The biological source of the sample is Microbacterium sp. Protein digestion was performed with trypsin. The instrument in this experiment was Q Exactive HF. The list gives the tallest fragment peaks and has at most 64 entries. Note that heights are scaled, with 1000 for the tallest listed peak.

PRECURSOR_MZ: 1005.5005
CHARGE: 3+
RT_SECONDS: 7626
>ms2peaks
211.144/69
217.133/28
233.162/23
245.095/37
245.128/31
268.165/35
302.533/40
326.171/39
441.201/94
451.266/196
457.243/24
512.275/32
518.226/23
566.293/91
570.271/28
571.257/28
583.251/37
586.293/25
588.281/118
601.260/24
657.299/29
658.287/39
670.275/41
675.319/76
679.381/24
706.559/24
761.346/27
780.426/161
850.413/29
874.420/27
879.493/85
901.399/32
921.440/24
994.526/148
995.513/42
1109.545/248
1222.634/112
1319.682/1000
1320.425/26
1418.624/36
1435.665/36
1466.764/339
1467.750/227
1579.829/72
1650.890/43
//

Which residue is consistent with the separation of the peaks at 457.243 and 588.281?
Peak-to-peak difference 131.038; matches methionine (M), residue mass 131.040.

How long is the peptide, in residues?
28 residues long.

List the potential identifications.
ATIGNMSPEFGSTAAIFPIDDVTLDYLR
Confidence in the match: confident

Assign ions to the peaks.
{"int(PI)": 211.144, "int(FP-28)": 217.133, "int(FP)": 245.128, "b3-18": 268.165, "int(PID)": 326.171, "int(PIDD)": 441.201, "y3": 451.266, "b5": 457.243, "int(PEFGS)": 518.226, "y4": 566.293, "b6-18": 570.271, "b6-17": 571.257, "b6": 588.281, "b7-18": 657.299, "b7-17": 658.287, "b7": 675.319, "y5": 679.381, "y6": 780.426, "y7": 879.493, "b9": 901.399, "y8": 994.526, "y9": 1109.545, "y10": 1222.634, "y11": 1319.682, "b15-17": 1418.624, "b15": 1435.665, "y12": 1466.764, "y13": 1579.829, "y14": 1650.890}

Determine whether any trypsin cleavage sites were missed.
Missed cleavages: none.